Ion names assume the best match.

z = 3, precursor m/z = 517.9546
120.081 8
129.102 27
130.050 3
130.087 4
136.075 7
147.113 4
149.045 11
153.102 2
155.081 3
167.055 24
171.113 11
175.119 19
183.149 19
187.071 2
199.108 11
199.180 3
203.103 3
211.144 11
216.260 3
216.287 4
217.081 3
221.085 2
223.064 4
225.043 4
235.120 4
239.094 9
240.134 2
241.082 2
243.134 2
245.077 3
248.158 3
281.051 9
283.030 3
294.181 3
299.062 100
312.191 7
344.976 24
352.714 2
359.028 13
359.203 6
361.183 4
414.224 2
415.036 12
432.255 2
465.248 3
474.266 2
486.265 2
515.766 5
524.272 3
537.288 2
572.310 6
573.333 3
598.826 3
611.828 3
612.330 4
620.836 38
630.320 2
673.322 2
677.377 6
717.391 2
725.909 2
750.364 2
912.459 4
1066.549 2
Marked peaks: y1 (175.119), y3 (432.255), y5 (717.391), y5^2 (359.203), y7^2 (465.248), y8^2 (515.766), y9^2 (572.310), y10^2 (620.836), y10^3 (414.224), y11^2 (677.377), y12^2 (725.909), b2 (199.108), b3 (312.191), y7-17 (912.459), y10-18^2 (611.828), b3-18 (294.181), a2 (171.113), int PLTPD (524.272), y10-18^2+i (612.330)
Peptide call: TPLPLTPDREKER
Match confidence: near certain
Elemental formula: C67H114N20O22 | Mass error: +0.2 ppm | Backbone bonds with an ion: 9 of 12 | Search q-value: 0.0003 | Measured neutral mass: 1550.842 Da | Residues whose order the peaks leave open: P7-D8, R9-E10, K11-E12

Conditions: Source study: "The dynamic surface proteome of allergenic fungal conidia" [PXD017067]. Experimental condition: organism: Alternaria alternata; material: resting conidia. Protease for the digest: trypsin. The measurements were made on Q Exactive.